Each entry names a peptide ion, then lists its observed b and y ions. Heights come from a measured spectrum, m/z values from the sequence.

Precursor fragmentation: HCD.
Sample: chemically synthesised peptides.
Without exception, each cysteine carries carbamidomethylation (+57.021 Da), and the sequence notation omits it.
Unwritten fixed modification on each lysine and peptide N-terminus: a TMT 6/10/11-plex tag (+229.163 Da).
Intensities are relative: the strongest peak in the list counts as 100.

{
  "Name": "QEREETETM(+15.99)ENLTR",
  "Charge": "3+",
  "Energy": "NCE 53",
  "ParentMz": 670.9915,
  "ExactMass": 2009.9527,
  "mzs": [175.1190, 276.1666, 322.1899, 358.2288, 386.7112, 389.2507, 451.2325, 487.2714, 501.7563, 503.2936, 566.2776, 616.8015, 632.3362, 643.3725, 772.4151, 827.3729, 901.4577, 1131.5480],
  "intensities": [100.0, 20.0, 23.0, 55.0, 13.0, 12.0, 29.0, 47.0, 14.0, 29.0, 21.0, 12.0, 11.0, 2.0, 5.0, 1.0, 2.0, 3.0],
  "ion": ["y1", "y2", "b3^2", "b1", "b4^2", "y3", "b5^2", "b2", "b6^2", "y4", "b7^2", "b8^2", "y5", "b3", "b4", "y13^2", "b5", "b7"]
}

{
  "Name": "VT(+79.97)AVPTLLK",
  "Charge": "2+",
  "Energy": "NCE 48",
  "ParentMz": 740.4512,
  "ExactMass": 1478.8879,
  "mzs": [329.2386, 376.2757, 489.3598, 510.2526, 581.2897, 602.4438, 680.3582, 703.4915, 800.5443, 899.6127, 970.6498],
  "intensities": [74.0, 100.0, 43.0, 6.0, 3.0, 19.0, 2.0, 8.0, 41.0, 2.0, 1.0],
  "ion": ["b1", "y1", "y2", "b2", "b3", "y3", "b4", "y4", "y5", "y6", "y7"]
}

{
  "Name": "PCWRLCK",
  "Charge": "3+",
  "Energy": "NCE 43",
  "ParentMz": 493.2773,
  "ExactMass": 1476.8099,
  "mzs": [268.6568, 376.2757, 415.2207, 471.7627, 487.2536, 496.2891, 536.3064, 576.3044, 649.3904, 673.3329],
  "intensities": [3.0, 100.0, 20.0, 3.0, 80.0, 9.0, 85.0, 10.0, 51.0, 16.0],
  "ion": ["y2^2", "y1", "b4^2", "b5^2", "b2", "y5^2", "y2", "y6^2", "y3", "b3"]
}

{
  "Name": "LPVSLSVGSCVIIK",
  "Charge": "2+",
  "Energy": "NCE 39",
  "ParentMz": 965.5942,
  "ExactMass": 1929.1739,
  "mzs": [343.2543, 376.2757, 440.3070, 489.3598, 539.3754, 602.4438, 626.4075, 701.5123, 739.4915, 794.4707, 826.5236, 861.5429, 925.5920, 948.5750, 982.6135, 1005.5964, 1069.6455, 1104.6648, 1191.6969, 1229.6761, 1304.7809, 1328.7445, 1391.8130, 1441.8286, 1554.9127, 1587.9341],
  "intensities": [100.0, 62.0, 10.0, 40.0, 16.0, 29.0, 20.0, 8.0, 14.0, 2.0, 21.0, 10.0, 7.0, 11.0, 6.0, 34.0, 5.0, 7.0, 15.0, 7.0, 5.0, 9.0, 10.0, 4.0, 3.0, 21.0],
  "ion": ["b1", "y1", "b2", "y2", "b3", "y3", "b4", "y4", "b5", "y13^2", "b6", "y5", "b7", "y6", "b8", "y7", "b9", "y8", "y9", "b10", "y10", "b11", "y11", "b12", "b13", "y13"]
}

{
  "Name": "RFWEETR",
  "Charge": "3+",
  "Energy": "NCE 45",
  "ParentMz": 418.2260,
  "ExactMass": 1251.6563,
  "mzs": [175.1190, 193.6393, 267.1735, 276.1666, 360.2132, 386.2713, 405.2092, 424.7345, 489.2558, 533.3397, 534.2518, 719.4191, 720.3311, 848.4617, 867.3995],
  "intensities": [91.0, 34.0, 7.0, 100.0, 5.0, 8.0, 23.0, 10.0, 1.0, 4.0, 29.0, 2.0, 16.0, 2.0, 9.0],
  "ion": ["y1", "b1^2", "b2^2", "y2", "b3^2", "b1", "y3", "b4^2", "b5^2", "b2", "y4", "b3", "y5", "b4", "y6"]
}

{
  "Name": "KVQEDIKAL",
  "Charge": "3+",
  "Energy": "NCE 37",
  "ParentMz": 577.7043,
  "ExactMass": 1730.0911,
  "mzs": [132.1019, 203.1390, 294.2177, 343.7519, 407.7812, 472.3025, 529.8160, 560.3969, 586.3580, 587.4281, 673.4810, 764.9869, 788.5079, 814.5551, 917.5505, 943.5977, 1045.6091, 1058.6246, 1144.6775, 1171.7087],
  "intensities": [3.0, 3.0, 18.0, 14.0, 20.0, 14.0, 100.0, 21.0, 21.0, 8.0, 26.0, 3.0, 64.0, 2.0, 8.0, 3.0, 7.0, 15.0, 8.0, 4.0],
  "ion": ["y1", "y2", "b1^2", "b2^2", "b3^2", "b4^2", "b5^2", "y3", "b6^2", "b1", "y4", "b7^2", "y5", "b3", "y6", "b4", "y7", "b5", "y8", "b6"]
}